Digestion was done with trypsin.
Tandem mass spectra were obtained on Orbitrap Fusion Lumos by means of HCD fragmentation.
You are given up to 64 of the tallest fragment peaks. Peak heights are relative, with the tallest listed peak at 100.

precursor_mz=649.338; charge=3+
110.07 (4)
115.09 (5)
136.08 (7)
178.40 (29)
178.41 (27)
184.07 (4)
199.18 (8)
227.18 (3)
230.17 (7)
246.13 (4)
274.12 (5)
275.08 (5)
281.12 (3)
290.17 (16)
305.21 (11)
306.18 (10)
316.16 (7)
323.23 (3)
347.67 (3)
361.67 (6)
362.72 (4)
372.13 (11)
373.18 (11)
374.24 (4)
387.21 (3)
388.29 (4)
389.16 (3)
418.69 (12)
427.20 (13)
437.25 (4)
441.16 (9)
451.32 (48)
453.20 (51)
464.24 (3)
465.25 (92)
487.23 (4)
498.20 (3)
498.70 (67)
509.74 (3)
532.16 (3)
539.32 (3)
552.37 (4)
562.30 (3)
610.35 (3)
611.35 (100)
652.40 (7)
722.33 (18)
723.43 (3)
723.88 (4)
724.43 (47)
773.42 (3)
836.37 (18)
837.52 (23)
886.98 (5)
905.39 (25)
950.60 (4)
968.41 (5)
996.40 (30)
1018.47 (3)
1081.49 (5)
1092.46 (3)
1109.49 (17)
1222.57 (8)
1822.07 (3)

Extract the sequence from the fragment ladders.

For the precursor at m/z 649.338 in charge state 3+, the neutral mass is 1944.992 Da.

y series from the C-terminal end, starting value H2O + H+ (19.018):
y1 451.32: +432.30 = K(+304.21)
y2 611.35: +160.03 = C(+57.02)
y3 724.43: +113.08 = L/I
y4 837.52: +113.09 = L/I
y5 950.60: +113.08 = L/I
Final y -> MH+: 995.40 = a gap, not read here

In the b series, reading runs from the N-terminus and begins at a proton (1.007):
b1 465.25: +464.24 = C(+57.02) with the terminal +304.21
b2 562.30: +97.05 = P
b3 722.33: +160.03 = C(+57.02)
b4 836.37: +114.04 = N
b5 996.40: +160.03 = C(+57.02)
b6 1109.49: +113.09 = L/I
b7 1222.57: +113.08 = L/I
Difference between MH+ less water and the last b ion: 705.42 = a gap, not read here

Record: peptide (+304.21)-C(+57.02)PC(+57.02)NC(+57.02)LLIC(+57.02)K(+304.21), matched; mass 1944.990 Da, calculated. These steps cannot tell L from I.

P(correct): 99%
Peak identities:
y2 611.35
b1 465.25
y1 451.32
y3 724.43
b5 996.40
y4 837.52
b4 836.37
b3 722.33
b6 1109.49
intact tag 305.21
internal PC(+57.02)N 372.13
y2^2 306.18
internal LL-CO 199.18
b7 1222.57
a5 968.41
a6 1081.49
internal C(+57.02)N 275.08
internal C(+57.02)L 274.12
y3^2 362.72
internal C(+57.02)L-CO 246.13
y5 950.60
a1 437.25
internal PC(+57.02)NC(+57.02) 532.16
internal LL 227.18
internal C(+57.02)LL 387.21
b2 562.30
b6-NH3 1092.46